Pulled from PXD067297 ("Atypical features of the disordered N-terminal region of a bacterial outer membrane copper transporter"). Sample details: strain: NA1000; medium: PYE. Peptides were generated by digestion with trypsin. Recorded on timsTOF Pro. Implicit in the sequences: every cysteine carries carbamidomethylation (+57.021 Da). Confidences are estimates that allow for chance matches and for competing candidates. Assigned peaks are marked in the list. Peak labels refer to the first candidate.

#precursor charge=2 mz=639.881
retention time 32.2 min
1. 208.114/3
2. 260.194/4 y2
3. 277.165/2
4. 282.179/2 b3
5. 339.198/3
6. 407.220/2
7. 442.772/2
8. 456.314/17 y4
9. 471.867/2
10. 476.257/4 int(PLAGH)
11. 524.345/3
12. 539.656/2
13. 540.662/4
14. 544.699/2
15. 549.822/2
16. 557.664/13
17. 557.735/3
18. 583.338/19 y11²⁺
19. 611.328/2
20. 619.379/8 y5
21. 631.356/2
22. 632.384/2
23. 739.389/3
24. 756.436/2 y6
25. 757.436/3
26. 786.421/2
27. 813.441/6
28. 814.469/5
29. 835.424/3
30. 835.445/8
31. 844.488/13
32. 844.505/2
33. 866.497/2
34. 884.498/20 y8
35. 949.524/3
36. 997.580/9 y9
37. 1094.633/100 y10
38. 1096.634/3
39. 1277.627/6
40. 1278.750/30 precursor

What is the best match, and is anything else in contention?
  LAPLAGHYPVLK, 0.99

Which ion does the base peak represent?
m/z 1094.633: y10, the last 10 residues (PLAGHYPVLK), charge 1+.

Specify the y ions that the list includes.
y2, y4, y5, y6, y8, y9, y10 and y11.

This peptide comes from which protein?
Uronate isomerase (uxaC, B8H5V4), residues 369 to 380.

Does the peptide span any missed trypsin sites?
No site was missed.